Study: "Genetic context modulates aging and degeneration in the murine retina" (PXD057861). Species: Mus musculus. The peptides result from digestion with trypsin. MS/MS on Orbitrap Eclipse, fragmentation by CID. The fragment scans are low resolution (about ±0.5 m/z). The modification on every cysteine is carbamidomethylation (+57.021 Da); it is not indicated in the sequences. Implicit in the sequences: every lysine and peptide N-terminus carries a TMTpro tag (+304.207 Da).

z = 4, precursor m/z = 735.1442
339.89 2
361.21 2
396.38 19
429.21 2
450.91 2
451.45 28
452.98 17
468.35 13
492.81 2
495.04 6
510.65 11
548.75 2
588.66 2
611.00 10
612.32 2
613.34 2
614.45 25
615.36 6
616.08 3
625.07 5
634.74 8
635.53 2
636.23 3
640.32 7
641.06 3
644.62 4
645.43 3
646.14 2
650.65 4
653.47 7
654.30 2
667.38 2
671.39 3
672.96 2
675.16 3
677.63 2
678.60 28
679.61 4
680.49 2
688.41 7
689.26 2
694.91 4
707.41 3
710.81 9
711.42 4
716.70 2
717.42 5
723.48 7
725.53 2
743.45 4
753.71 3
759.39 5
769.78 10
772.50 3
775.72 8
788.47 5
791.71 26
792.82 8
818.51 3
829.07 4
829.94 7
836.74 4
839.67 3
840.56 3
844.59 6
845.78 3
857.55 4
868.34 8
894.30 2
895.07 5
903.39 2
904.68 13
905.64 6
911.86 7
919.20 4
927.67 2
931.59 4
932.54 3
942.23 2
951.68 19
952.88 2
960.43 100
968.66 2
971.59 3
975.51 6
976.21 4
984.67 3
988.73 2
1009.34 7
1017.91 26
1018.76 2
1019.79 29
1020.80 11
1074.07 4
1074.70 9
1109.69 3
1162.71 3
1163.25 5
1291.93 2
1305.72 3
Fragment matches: 451.45 y1, 614.45 y2, 743.45 y3, 857.55 y4, 988.73 y5, 775.72 y10 2+, 960.43 y14 2+, 1017.91 y15 2+, 468.35 b1, 678.60 b3, 791.71 b4, 396.38 b4 2+, 904.68 b5, 452.98 b5 2+, 1019.79 b6, 510.65 b6 2+, 615.36 y2 isotope, 679.61 b3 isotope, 792.82 b4 isotope, 905.64 b5 isotope, 1020.80 b6 isotope
Peptide matches:
1) YPLIIDPSGQATEFIMNEYK [0.99]
Formula: C123[13C]14H211N25[15N]4O39S; Explained intensity: 54%; Bond coverage: 11 of 19; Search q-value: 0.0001; Protein match: Cytoplasmic dynein 1 heavy chain 1 (Dync1h1, Q9JHU4); Organism: Mus musculus; Measured neutral mass: 2936.548 Da; Order not fixed by the main ion series: P2-L3, P7-Q10, A11-I15